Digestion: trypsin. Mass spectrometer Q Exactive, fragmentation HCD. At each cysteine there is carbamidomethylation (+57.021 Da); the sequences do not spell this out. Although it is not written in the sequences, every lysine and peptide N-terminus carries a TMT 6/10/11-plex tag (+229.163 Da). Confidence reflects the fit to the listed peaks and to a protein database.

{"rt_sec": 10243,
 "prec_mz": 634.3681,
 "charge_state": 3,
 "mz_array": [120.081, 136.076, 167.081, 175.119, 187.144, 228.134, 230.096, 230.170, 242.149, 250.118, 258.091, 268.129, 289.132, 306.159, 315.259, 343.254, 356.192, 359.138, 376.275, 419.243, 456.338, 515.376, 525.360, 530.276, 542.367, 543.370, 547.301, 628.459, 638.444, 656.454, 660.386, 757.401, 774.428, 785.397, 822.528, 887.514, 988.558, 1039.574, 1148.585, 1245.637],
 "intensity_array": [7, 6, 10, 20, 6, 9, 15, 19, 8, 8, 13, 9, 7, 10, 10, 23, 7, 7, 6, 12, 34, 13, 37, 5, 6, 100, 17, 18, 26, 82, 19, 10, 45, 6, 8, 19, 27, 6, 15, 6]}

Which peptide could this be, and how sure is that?
LLSLPCTLNLQLMR, probability 99%

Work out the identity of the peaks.
y1 at 175.119, int LN at 228.134, int PC-CO at 230.096, whole tag at 230.170, int LQ at 242.149, int PC at 258.091, y2-NH3 at 289.132, y2 at 306.159, a1 at 315.259, b1 at 343.254, int NLQ at 356.192, int PCT at 359.138, y3 at 419.243, b2 at 456.338, a3 at 515.376, b3-H2O at 525.360, y4-NH3 at 530.276, b3 at 543.370, y4 at 547.301, a4 at 628.459, b4-H2O at 638.444, b4 at 656.454, y5 at 660.386, y6-NH3 at 757.401, y6 at 774.428, y7 at 887.514, y8 at 988.558, y9 at 1148.585, y10 at 1245.637